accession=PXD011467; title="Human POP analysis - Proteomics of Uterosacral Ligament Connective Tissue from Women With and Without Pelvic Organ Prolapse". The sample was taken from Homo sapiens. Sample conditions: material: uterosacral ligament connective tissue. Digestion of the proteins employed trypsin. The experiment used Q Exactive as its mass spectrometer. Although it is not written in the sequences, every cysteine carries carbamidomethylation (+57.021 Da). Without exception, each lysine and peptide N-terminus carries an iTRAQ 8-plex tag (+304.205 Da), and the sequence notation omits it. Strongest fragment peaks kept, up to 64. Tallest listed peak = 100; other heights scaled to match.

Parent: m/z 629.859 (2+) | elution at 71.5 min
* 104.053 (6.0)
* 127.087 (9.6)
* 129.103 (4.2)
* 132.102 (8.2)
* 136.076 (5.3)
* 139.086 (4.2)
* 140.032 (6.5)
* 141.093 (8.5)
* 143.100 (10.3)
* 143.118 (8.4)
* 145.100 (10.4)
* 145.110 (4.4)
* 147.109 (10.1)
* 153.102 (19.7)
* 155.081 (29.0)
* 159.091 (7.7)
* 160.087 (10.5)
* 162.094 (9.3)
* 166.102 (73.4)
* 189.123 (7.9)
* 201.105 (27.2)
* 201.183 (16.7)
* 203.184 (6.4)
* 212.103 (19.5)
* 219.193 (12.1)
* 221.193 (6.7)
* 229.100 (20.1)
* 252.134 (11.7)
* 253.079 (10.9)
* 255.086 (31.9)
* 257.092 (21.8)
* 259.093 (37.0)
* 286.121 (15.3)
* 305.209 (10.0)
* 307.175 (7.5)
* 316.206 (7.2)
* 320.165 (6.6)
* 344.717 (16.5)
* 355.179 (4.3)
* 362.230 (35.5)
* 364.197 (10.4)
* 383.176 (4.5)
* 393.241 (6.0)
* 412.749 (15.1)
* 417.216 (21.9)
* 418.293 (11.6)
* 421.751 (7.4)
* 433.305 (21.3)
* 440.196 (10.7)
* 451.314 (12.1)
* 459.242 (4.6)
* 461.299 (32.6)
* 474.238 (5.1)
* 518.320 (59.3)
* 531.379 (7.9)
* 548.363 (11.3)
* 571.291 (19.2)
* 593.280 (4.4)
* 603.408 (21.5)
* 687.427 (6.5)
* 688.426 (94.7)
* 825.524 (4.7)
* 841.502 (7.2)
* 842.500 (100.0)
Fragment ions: 132.102 y1 +L; 189.123 y2 +G; 320.165 y3 +M; 417.216 y4 +P; 474.238 y5 +G; 571.291 y6 +P; 362.230 b1 +G; 461.299 b2 +V; 518.320 b3 +G; 688.426 b5 +LG; 842.500 b7 +PG; 433.305 a2; 212.103 int GPG; 252.134 int PGP; 286.121 int GPM; 383.176 int PGPM; 440.196 int PGPMG; 104.053 imm M; 305.209 intact tag
Proposed sequence: GVGLGPGPMGL
Confidence: confident, 99%
Alternative assignments: none found
Formula: C49[13C]7H95N14[15N]O15S; Theoretical neutral mass: 1257.7058 Da; Intensity explained: 45%; Bond coverage: 9 of 10; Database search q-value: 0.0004; Source protein: Collagen alpha-2(I) chain (COL1A2, P08123); Species: Homo sapiens; Termini: one end was not made by the enzyme